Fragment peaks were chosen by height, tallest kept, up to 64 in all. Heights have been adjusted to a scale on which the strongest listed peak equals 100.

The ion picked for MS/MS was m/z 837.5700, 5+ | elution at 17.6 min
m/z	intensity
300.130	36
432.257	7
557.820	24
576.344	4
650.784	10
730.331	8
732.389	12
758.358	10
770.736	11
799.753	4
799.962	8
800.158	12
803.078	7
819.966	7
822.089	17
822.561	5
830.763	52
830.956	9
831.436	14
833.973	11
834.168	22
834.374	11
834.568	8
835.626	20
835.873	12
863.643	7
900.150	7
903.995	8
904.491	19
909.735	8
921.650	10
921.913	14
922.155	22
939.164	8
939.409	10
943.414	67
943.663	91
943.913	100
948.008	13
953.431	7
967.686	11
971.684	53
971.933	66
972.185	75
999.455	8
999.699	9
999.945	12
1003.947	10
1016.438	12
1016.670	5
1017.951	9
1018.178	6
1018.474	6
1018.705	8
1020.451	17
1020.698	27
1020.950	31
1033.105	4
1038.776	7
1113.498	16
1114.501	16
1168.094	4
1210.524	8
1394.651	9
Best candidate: NGQISSEEPKQEEEREQGSDEISHHEKMEEEDKER at M+1 (25%) or NGQISSEEPKQ(+0.98)EEEREQGSDEISHHEKMEEEDKER (15%) or NGQISSEEPKQEEEREQ(+0.98)GSDEISHHEKMEEEDKER (15%)
Annotation under the best match: b(3) 300.13, y(16)^2 1020.95, p-17^5 M+1 834.17, y(27)^3 1113.50, b(17)^2 999.95, p-17^5 833.97, p-17^5 M+2 834.37, y(11)^2 730.33, y(22)^3 909.74, p-17^5 M+3 834.57, y(3) 432.26

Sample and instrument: The sample under study is from Homo sapiens. Sample details: material: saphenous vein tissue; clinical group: varicose vein; extract: 4 M guanidine hydrochloride extract. Proteins were proteolysed with trypsin. Fragmented by HCD.